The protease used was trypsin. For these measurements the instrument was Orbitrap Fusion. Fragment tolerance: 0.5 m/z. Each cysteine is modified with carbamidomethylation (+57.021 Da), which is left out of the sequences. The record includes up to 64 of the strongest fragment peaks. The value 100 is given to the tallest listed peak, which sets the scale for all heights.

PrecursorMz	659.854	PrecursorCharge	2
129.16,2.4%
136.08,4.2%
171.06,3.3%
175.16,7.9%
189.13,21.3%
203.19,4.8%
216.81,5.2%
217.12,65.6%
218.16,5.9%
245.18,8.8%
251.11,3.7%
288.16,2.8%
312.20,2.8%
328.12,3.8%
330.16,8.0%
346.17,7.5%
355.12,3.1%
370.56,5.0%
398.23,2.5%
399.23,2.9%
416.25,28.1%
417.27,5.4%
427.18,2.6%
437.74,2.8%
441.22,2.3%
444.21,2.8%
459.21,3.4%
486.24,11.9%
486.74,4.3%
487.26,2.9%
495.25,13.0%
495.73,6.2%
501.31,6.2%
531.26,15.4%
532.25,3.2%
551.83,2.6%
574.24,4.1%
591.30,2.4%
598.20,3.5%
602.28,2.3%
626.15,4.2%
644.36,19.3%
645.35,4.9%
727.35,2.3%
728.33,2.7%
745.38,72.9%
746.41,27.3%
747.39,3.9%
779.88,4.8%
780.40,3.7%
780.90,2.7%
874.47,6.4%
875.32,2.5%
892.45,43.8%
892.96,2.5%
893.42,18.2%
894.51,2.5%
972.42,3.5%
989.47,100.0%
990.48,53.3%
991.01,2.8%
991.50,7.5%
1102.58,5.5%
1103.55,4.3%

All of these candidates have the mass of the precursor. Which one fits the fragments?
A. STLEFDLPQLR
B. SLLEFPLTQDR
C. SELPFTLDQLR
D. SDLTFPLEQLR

The answer is C.

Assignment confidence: firm, 99%
Marked peaks: 175.16 [y(1)]; 288.16 [y(2)]; 416.25 [y(3)]; 531.26 [y(4)]; 644.36 [y(5)]; 745.38 [y(6)]; 892.45 [y(7)]; 989.47 [y(8)]; 495.25 [y(8)++]; 1102.58 [y(9)]; 551.83 [y(9)++]; 217.12 [b(2)]; 330.16 [b(3)]; 427.18 [b(4)]; 574.24 [b(5)]; 398.23 [y(3)-H2O]; 727.35 [y(6)-H2O]; 728.33 [y(6)-NH3]; 874.47 [y(7)-H2O]; 972.42 [y(8)-NH3]; 486.24 [y(8)-H2O++]; 312.20 [b(3)-H2O]; 189.13 [a(2)]; 417.27 [y(3) M+1]; 532.25 [y(4) M+1]; 645.35 [y(5) M+1]; 746.41 [y(6) M+1]; 875.32 [y(7)-H2O M+1]; 990.48 [y(8) M+1]; 1103.55 [y(9) M+1]